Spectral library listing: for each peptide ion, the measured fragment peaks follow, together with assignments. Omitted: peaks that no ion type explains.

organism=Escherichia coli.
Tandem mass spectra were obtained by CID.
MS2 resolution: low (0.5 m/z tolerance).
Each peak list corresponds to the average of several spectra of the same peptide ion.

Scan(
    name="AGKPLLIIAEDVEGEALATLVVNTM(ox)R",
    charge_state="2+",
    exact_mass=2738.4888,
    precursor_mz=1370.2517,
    peaks={
    537.0: (34, "y4"),
    806.3: (32, "b8"),
    848.4: (80, "y7"),
    877.4: (30, "b9"),
    949.2: (74, "y8"),
    1006.4: (50, "b10"),
    1020.4: (100, "y9"),
    1021.4: (82, "y9 M+1"),
    1204.4: (45, "y11"),
    1519.9: (48, "y14"),
    1606.8: (36, "b16"),
    1607.9: (39, "b16 M+1"),
    1618.7: (75, "y15"),
    1719.9: (70, "b17"),
    1721.0: (62, "b17 M+1"),
    1733.8: (69, "y16"),
    1791.0: (100, "b18"),
    1791.9: (66, "b18 M+1"),
    1862.8: (46, "y17"),
    1863.9: (32, "y17 M+1"),
    1891.8: (50, "b19"),
    1934.1: (66, "y18"),
    1987.1: (40, "b20-18")
}
)
Match confidence: high, 99%

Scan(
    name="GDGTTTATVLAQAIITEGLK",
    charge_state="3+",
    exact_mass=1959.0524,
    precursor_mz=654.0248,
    peaks={
    317.2: (23, "y3"),
    446.2: (54, "y4"),
    485.7: (19, "b11-18(2+)"),
    522.3: (14, "y10(2+)"),
    547.2: (98, "y5"),
    548.2: (16, "y5 M+1"),
    576.1: (21, "a7"),
    578.9: (16, "y11(2+)"),
    585.1: (55, "b13-18(2+)"),
    594.1: (93, "b13(2+)"),
    604.2: (10, "b7"),
    628.5: (18, "y12(2+)"),
    641.9: (84, "b14-18(2+)"),
    643.3: (11, "y6-17"),
    678.8: (13, "y13(2+)"),
    698.2: (24, "b15-18(2+)"),
    707.3: (39, "b15(2+)"),
    748.8: (26, "b16-18(2+)"),
    757.8: (42, "b16(2+)"),
    773.3: (100, "y7"),
    774.2: (21, "y7 M+1"),
    786.2: (18, "b9-18"),
    804.1: (33, "b9"),
    815.4: (38, "y16(2+)"),
    844.3: (44, "y8"),
    845.4: (11, "y8 M+1"),
    850.9: (31, "b18(2+)"),
    894.3: (18, "y18(2+)"),
    898.6: (33, "b19-18(2+)"),
    907.4: (48, "b19(2+)"),
    972.4: (21, "y9"),
    1187.3: (55, "b13"),
    1188.4: (17, "b13 M+1"),
    1300.4: (14, "b14")
}
)
Match confidence: high, 99%